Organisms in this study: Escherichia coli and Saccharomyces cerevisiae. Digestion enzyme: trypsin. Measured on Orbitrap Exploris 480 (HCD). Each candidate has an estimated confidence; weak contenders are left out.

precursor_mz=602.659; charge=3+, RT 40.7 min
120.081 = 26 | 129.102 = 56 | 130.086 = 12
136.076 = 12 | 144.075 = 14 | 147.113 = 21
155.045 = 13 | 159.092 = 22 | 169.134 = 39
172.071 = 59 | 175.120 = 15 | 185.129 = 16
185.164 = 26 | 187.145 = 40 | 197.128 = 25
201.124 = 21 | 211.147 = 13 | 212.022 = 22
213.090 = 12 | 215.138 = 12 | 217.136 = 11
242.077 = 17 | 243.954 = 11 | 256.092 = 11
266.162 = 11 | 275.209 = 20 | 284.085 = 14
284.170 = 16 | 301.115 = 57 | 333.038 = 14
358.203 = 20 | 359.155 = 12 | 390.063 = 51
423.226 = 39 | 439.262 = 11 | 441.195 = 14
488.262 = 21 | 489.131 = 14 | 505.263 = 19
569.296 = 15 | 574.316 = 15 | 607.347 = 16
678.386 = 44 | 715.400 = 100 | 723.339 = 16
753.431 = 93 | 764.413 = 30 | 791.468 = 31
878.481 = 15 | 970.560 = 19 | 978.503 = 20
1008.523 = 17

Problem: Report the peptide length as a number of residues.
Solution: It has 17 residues.

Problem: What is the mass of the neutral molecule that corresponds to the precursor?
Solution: It comes to 1804.955 Da, via (m/z − 1.00728) × 3.

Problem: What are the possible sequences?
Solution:
1. NGEPPLDIAAIPLDDKK - almost certain, 99%

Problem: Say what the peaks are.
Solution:
m/z 147.113: y1
m/z 275.209: y2
m/z 505.263: y4
m/z 715.400: y6
m/z 358.203: y6^2
m/z 970.560: y9
m/z 753.431: y14^2
m/z 172.071: b2
m/z 301.115: b3
m/z 723.339: b7
m/z 129.102: y1-H2O
m/z 130.086: y1-NH3
m/z 155.045: b2-NH3
m/z 284.085: b3-NH3
m/z 144.075: a2
m/z 359.155: DDK internal
m/z 423.226: PPLD internal
m/z 569.296: PLDDK internal
m/z 607.347: PPLDIA internal

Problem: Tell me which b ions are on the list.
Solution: b2, b3 and b7.

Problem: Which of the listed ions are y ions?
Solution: y1, y2, y4, y6, y9 and y14.

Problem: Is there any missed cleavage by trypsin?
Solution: The sequence shows 1: after K16.

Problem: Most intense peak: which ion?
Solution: For m/z 715.400, the assignment is y6: the last 6 residues (PLDDKK), charge 1+.